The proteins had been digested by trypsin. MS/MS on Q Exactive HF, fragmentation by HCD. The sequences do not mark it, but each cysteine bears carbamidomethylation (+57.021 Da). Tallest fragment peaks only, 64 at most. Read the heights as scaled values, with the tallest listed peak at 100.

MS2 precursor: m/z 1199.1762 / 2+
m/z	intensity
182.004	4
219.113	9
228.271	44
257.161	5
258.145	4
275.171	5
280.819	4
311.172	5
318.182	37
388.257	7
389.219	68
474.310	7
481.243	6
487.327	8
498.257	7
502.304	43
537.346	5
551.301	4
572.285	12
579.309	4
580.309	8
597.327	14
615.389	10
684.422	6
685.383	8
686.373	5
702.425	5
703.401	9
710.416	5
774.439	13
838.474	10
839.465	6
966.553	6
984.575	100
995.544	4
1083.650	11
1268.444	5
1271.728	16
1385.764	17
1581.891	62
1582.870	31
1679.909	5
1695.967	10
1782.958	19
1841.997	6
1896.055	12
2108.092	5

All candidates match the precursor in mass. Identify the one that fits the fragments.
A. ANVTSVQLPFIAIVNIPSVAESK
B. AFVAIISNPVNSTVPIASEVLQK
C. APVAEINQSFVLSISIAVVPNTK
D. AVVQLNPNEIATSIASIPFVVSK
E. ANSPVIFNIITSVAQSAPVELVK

The answer is B.

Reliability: 99%
Annotation: b2 (219.113), y2-H2O (257.161), y2-NH3 (258.145), y2 (275.171), int. NPV (311.172), b3 (318.182), y3 (388.257), b4 (389.219), a5 (474.310), y4 (487.327), int. PIASE (498.257), b5 (502.304), int. PIASEV (597.327), b6 (615.389), y6-H2O (685.383), y6-NH3 (686.373), b7 (702.425), y6 (703.401), y7 (774.439), y16-H2O^2 (839.465), y9 (984.575), y10 (1083.650), y12 (1271.728), y13 (1385.764), y15 (1581.891), y17 (1782.958), y18 (1896.055)